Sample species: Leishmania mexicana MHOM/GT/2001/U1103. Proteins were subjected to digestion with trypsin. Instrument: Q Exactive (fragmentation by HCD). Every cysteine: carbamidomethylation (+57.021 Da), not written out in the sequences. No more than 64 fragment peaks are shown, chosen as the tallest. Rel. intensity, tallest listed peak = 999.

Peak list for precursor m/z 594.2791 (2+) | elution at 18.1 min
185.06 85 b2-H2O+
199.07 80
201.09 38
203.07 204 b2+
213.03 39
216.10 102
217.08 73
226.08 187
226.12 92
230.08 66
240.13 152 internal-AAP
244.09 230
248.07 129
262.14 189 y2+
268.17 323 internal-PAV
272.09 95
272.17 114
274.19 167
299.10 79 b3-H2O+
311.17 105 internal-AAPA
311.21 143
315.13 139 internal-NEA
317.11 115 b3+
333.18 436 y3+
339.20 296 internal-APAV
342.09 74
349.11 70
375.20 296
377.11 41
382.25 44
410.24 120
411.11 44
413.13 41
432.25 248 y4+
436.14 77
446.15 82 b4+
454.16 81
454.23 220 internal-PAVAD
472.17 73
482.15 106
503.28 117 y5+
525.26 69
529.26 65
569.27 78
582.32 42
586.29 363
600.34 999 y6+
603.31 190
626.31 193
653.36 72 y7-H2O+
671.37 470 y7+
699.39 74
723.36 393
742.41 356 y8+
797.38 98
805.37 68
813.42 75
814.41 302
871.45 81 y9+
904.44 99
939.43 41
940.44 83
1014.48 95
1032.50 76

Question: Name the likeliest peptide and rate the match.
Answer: SDNEAAPAVADK (confidence 99%)
Another precursor seems to contribute: RQVSDLDAER [z=2] - y3+ 375.20, b5+ 586.29, y5+ 603.31, y7+ 805.37, b7+ 814.41, y8+ 904.44, b9+ 1014.48, y9+ 1032.50